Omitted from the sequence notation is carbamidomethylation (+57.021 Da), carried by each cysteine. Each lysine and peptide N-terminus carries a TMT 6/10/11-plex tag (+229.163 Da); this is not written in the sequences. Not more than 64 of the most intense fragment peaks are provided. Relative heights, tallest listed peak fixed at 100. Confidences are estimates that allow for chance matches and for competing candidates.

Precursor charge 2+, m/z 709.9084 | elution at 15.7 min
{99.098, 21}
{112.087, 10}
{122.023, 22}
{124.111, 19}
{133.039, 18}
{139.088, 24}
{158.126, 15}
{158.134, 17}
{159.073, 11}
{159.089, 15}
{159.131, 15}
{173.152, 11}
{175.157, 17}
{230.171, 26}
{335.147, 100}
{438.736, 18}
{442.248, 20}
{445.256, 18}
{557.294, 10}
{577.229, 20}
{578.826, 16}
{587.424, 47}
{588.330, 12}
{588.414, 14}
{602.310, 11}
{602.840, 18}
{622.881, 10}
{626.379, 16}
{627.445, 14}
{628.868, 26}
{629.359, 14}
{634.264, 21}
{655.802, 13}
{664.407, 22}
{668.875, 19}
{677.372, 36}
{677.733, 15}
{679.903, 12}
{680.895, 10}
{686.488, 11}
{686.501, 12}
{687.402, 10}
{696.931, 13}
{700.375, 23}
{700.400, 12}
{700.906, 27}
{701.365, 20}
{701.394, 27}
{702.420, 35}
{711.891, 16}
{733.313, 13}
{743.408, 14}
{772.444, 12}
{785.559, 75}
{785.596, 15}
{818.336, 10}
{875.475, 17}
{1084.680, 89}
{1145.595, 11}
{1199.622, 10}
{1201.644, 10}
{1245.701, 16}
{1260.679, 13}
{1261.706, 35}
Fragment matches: [(335.147, "y2"), (634.264, "y5"), (587.424, "b1"), (686.501, "b2"), (785.559, "b3"), (1084.680, "b6"), (700.906, "precursor-H2O^2"), (701.394, "precursor-NH3^2"), (112.087, "immonium R-NH3"), (230.171, "intact tag")]
Likeliest peptide: KVVPSDCR
Confidence: moderate, 80%
Observed mass: 1417.802 Da

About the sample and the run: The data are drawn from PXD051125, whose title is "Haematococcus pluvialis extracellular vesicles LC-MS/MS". Conditions of this sample: organism: Haematococcus pluvialis; material: extracellular vesicles from culture medium; treatment: high light (350 µmol/m2/s) and sodium acetate (45 mM) stress; extract: exosome protein extraction kit, tryptic peptides; method: TMT labelling, HPLC fractionation, LC-MS/MS. Proteins were subjected to digestion with trypsin.